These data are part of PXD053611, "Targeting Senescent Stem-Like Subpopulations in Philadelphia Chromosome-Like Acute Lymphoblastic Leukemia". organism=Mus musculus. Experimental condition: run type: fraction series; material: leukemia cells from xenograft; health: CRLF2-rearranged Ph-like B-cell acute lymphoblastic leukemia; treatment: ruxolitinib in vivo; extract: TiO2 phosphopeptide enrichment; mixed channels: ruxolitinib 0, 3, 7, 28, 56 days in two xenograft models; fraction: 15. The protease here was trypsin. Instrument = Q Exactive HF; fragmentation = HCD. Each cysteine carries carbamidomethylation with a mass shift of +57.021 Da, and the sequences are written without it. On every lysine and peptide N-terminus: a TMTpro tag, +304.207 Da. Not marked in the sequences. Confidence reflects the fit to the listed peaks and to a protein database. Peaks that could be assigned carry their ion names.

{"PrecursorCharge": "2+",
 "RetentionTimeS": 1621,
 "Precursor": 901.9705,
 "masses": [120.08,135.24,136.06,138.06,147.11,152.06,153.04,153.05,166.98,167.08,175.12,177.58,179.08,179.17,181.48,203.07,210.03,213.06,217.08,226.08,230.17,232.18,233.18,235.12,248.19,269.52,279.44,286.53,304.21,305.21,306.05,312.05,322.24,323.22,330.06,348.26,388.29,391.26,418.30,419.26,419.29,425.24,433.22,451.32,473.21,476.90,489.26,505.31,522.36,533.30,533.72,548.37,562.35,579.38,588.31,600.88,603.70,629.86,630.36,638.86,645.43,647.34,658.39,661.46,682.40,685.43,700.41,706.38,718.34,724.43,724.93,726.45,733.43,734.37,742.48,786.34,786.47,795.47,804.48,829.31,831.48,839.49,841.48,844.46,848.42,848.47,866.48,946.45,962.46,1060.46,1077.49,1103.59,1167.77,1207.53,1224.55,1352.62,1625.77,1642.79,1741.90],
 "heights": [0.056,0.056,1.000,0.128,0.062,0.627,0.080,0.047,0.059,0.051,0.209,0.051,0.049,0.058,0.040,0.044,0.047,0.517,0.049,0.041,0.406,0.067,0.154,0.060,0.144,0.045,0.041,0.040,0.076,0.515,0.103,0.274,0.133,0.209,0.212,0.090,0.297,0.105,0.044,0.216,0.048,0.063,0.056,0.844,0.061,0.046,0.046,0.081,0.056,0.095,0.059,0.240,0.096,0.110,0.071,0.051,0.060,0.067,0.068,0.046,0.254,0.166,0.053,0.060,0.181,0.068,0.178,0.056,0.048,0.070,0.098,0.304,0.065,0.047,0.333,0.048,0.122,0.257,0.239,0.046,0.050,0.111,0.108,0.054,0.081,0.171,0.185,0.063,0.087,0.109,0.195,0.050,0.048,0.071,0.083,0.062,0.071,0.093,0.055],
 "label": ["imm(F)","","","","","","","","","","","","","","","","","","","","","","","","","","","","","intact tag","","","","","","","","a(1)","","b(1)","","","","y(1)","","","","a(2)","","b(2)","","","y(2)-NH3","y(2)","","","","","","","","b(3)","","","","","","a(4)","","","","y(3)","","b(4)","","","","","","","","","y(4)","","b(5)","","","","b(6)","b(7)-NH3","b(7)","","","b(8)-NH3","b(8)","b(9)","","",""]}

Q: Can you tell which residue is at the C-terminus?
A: Lysine [K].

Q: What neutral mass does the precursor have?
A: By the relation M = (m/z − 1.00728) × 2, M is 1801.926 Da.

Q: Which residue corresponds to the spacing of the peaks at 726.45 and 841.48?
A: The residue mass of aspartate (D) is 115.03, which matches the gap of 115.03.

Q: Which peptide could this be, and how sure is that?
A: NNNSNNDFQK, very strong

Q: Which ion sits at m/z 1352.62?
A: That's b(9) at m/z 1352.62, in other words the first 9 residues (NNNSNNDFQ), charge 1+.

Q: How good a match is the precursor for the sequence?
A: m/z calculated: 901.9675. Resulting error: +3.3 ppm.